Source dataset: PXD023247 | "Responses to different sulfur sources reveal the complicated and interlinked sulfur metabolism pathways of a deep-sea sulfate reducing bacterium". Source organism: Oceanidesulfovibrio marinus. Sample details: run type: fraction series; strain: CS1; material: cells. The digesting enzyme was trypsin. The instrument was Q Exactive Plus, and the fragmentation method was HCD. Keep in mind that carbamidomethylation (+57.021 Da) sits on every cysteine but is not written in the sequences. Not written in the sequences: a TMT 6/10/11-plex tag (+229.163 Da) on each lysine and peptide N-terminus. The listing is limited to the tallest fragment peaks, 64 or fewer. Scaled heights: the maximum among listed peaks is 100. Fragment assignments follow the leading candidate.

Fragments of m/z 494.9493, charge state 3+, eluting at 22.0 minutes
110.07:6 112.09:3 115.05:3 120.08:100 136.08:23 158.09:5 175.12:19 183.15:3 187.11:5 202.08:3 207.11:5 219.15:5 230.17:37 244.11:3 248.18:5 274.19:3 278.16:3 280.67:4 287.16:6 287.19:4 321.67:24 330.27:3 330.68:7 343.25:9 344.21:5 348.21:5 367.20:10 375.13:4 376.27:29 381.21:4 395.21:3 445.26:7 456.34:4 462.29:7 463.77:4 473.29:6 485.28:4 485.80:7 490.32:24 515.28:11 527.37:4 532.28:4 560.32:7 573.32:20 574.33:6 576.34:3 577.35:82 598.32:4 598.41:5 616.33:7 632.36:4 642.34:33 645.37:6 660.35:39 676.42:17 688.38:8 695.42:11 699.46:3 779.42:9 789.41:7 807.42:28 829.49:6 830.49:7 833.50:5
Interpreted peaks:
376.27 y1
490.32 y2
577.35 y3
676.42 y4
344.21 b1
445.26 b2
573.32 b3
660.35 b4
807.42 b5
473.29 y2-NH3
560.32 y3-NH3
280.67 y3-NH3++
642.34 b4-H2O
789.41 b5-H2O
632.36 a4
779.42 a5
187.11 VS internal
202.08 SN internal
120.08 Imm-F
230.17 intact tag
Leading candidate: NTQSFVSNK (confidence 99%)
PTMs: only the fixed ones; Explained intensity: 62%; Residues whose order the peaks leave open: none
Apparently also in the isolation window: LIAATNR, 2+, precursor 494.31. Ions: y1 175.12, b2 456.34, b3 527.37, y5 532.28, b4 598.41, y6 645.37, b5 699.46